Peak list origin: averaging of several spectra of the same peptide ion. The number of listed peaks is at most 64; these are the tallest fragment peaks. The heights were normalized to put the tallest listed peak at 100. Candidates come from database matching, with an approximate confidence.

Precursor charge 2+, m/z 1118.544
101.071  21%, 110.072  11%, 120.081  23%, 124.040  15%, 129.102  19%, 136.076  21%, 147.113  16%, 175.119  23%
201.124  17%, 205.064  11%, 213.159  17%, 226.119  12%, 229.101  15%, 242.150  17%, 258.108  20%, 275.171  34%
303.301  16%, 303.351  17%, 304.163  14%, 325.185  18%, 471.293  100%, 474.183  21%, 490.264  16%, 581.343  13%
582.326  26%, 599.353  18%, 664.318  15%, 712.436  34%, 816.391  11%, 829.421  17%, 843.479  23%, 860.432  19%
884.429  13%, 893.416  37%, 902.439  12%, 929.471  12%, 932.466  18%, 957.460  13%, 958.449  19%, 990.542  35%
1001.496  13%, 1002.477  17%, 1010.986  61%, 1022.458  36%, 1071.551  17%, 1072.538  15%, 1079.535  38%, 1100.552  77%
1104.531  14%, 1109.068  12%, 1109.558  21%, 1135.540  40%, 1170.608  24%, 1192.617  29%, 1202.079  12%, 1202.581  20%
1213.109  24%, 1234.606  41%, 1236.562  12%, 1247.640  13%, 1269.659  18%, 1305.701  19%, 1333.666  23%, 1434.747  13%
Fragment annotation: 175.119 is y1, 304.163 is y2, 490.264 is y4, 932.466 is y8, 1079.535 is y9, 1192.617 is y10, 1305.701 is y11, 1434.747 is y12, 1002.477 is y17-H2O^2, 101.071 is immonium Q, 120.081 is immonium F
First choice: LTPSN[Deamidated]C[Carbamidomethyl]QELLFDDVLSVER
Assignment confidence: highly likely
Modified residues: deamidation on N5 and carbamidomethylation on C6; Chemical formula: C96H154N24O35S; Bonds covered: 8 of 18

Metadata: organism=Escherichia coli. Precursor fragmentation: HCD.